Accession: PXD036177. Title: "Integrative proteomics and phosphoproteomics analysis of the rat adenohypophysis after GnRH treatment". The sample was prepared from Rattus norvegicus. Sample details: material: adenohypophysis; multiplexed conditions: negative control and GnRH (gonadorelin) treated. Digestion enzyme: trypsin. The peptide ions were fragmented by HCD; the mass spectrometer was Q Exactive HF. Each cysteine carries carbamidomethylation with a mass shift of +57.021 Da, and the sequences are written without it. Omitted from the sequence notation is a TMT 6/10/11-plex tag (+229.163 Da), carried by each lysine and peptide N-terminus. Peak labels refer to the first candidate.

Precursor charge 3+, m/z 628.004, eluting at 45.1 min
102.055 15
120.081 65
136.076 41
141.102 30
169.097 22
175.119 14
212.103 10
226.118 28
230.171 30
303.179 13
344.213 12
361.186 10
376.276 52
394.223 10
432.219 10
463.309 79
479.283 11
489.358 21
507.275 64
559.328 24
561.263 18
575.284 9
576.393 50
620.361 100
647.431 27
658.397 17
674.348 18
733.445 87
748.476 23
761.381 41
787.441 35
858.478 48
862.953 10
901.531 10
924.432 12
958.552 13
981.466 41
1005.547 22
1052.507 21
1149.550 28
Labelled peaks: 175.119 -> y1, 303.179 -> y2, 432.219 -> y3, 561.263 -> y4, 674.348 -> y5, 761.381 -> y6, 924.432 -> y7, 981.466 -> y8, 1052.507 -> y9, 1149.550 -> y10, 575.284 -> y10++, 344.213 -> b1, 507.275 -> b2, 620.361 -> b3, 733.445 -> b4, 901.531 -> b6, 958.552 -> b7, 479.283 -> a2, 141.102 -> int PA-CO, 169.097 -> int PA, 226.118 -> int PAG, 102.055 -> imm(E), 136.076 -> imm(Y), 230.171 -> cleaved tag
Leading candidate: NYLLPAGYSLEEQR
Match probability: 0.99
Alternative assignments: nothing close
Theoretical neutral mass: 1880.9835 Da; Backbone bonds with an ion: 13 of 13; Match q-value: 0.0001